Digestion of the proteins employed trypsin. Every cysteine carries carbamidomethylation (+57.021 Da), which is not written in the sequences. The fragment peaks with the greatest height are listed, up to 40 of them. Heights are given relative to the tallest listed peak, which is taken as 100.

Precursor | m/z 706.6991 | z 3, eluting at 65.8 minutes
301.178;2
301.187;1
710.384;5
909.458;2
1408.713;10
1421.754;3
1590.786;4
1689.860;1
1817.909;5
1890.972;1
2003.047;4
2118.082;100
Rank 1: DLRLPDFRDYGIEVQPGK
Reliability: highly likely, 90%
PTMs: none | Theoretical neutral mass: 2117.0906 Da | Share of listed intensity explained: 96% | Cleavages seen: 5 of 17 | Measured neutral mass: 2117.075 Da
Identified fragments:
301.178;2 ?
301.187;1 y3+
710.384;5 b6+
909.458;2 b15++
1408.713;10 y12+
1421.754;3 ?
1590.786;4 b13+
1689.860;1 b14+
1817.909;5 b15+
1890.972;1 ?
2003.047;4 y17+
2118.082;100 precursor+